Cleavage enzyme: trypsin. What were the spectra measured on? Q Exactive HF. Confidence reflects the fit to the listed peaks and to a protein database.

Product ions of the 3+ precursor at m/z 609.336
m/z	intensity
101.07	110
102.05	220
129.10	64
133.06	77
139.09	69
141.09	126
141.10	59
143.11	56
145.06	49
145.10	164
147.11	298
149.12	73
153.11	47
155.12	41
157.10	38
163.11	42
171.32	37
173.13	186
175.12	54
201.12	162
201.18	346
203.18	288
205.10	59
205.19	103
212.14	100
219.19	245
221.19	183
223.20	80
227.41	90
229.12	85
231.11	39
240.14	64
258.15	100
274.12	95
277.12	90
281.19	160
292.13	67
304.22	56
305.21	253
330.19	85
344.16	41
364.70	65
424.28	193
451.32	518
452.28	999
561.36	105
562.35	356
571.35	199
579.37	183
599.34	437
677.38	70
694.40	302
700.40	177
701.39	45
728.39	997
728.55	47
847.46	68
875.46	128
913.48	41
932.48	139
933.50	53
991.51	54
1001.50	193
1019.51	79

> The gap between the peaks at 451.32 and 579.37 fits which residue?
The difference is 128.05, which corresponds to glutamine (Q), residue mass 128.06.

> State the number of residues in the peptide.
Peptide length = 10 residues.

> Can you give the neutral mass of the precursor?
1824.986 Da; that is (m/z − 1.00728) times 3.

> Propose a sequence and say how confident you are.
[iTRAQ8plex]-FFEFGSLDQK[iTRAQ8plex]
Certainty: almost certain, 99%

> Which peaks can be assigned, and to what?
imm Q = 101.07 | imm E = 102.05 | int(GS) = 145.06 | int(SL-CO) = 173.13 | int(SL) = 201.12 | int(FG) = 205.10 | int(FE) = 277.12 | whole tag = 305.21 | a1 = 424.28 | y1 = 451.32 | b1 = 452.28 | y2-H2O = 561.36 | y2-NH3 = 562.35 | a2 = 571.35 | y2 = 579.37 | b2 = 599.34 | y3-NH3 = 677.38 | y3 = 694.40 | a3 = 700.40 | b3 = 728.39 | a4 = 847.46 | b4 = 875.46 | b5 = 932.48 | a6 = 991.51 | b6-H2O = 1001.50 | b6 = 1019.51

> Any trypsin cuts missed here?
Missed cleavages: none.

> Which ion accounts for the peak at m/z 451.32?
m/z 451.32 corresponds to y1, i.e. the last residue (K), charge 1+.